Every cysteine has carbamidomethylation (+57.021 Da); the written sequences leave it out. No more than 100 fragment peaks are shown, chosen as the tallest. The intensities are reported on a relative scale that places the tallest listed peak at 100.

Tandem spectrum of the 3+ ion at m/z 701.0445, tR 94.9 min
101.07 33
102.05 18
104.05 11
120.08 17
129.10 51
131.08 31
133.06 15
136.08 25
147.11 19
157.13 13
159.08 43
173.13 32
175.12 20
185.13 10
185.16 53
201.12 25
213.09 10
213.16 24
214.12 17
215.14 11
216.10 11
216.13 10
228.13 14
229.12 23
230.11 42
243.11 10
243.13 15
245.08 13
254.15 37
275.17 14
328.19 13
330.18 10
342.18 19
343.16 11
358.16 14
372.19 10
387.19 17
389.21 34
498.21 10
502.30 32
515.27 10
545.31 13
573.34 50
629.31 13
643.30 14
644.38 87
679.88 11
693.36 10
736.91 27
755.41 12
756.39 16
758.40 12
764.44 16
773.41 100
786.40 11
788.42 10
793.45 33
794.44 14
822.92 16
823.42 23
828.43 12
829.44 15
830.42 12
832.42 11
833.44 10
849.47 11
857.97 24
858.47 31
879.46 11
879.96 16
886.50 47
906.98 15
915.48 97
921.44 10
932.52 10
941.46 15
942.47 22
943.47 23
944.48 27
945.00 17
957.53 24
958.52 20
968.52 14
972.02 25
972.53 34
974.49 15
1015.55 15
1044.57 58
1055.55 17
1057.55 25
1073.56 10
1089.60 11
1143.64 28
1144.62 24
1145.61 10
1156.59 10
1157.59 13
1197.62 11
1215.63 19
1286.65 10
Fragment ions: 147.11 [y1 +K] | 275.17 [y3 +GA] | 389.21 [y4 +N] | 502.30 [y5 +I] | 573.34 [y6 +A] | 644.38 [y7 +A] | 773.41 [y8 +E] | 886.50 [y9 +L] | 957.53 [y10 +A] | 1044.57 [y11 +S] | 1143.64 [y12 +V] | 679.88 [y14++ +SK] | 736.91 [y15++ +N] | 793.45 [y16++ +L] | 857.97 [y17++ +E] | 915.48 [y18++ +D] | 972.02 [y19++ +L] | 1015.55 [y20++ +S] | 159.08 [b2 +AS] | 387.19 [b4 +LD] | 629.31 [b6 +EL] | 1057.55 [b10] | 1215.63 [b12 +SA] | 129.10 [y1-H2O] | 201.12 [y2-NH3] | 372.19 [y4-NH3] | 755.41 [y8-H2O] | 756.39 [y8-NH3] | 906.98 [y18-NH3++] | 254.15 [b3-H2O] | 941.46 [b9-NH3] | 1197.62 [b12-H2O] | 131.08 [a2] | 215.14 [int EL-CO] | 216.13 [int SK] | 228.13 [int LN] | 229.12 [int LD] | 243.11 [int NGA] | 243.13 [int EL] | 245.08 [int DE] | 330.18 [int NSK] | 358.16 [int LDE] | 102.05 [Imm-E] | 858.47 [y17++ M+1] | 972.53 [y19++ M+1]
Hits:
* ASLDELNSKVSALEAAINGAK, high
PTMs: none
Theoretical neutral mass: 2100.1063 Da
Bond coverage: 18 of 20
Measured neutral mass: 2100.112 Da

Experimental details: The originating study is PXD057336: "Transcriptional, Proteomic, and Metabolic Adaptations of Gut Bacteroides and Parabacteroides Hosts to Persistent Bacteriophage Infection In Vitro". Proteolysis was carried out with trypsin. Tandem mass spectra were obtained on Orbitrap Exploris 480 by means of HCD fragmentation.